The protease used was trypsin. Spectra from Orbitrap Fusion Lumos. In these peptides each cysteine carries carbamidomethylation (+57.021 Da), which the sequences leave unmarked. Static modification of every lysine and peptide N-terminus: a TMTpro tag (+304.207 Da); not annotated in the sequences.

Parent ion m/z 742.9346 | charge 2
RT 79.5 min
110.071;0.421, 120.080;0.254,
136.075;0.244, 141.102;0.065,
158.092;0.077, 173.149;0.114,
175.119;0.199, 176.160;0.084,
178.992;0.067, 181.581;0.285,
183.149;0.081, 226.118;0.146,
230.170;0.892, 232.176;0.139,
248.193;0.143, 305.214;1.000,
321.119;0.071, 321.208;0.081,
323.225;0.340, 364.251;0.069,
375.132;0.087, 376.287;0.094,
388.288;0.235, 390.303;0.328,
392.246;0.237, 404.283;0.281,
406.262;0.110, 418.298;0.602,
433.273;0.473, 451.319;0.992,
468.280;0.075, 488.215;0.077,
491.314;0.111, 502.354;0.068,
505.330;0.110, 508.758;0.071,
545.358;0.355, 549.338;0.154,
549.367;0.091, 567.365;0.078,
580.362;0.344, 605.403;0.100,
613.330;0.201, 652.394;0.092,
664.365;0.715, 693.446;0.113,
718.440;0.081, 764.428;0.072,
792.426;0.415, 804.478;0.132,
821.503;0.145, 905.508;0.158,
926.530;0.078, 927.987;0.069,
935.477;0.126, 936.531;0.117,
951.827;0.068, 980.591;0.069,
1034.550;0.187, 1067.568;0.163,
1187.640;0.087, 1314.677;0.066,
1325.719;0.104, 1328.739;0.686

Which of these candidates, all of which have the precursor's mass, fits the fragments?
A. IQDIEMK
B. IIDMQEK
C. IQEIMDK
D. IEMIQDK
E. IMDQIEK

Best fit: E
How many b and y ions match? 4 for A, 6 for B, 4 for C, 4 for D and 12 for E.

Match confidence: 0.99
Identified fragments: 305.214 [intact tag], 375.132 [MDQ internal], 390.303 [a1], 418.298 [b1], 451.319 [y1], 488.215 [MDQI internal], 549.338 [b2], 580.362 [y2], 664.365 [b3], 693.446 [y3], 764.428 [a4], 792.426 [b4], 804.478 [y4-NH3], 821.503 [y4], 905.508 [b5], 936.531 [y5], 1034.550 [b6], 1067.568 [y6]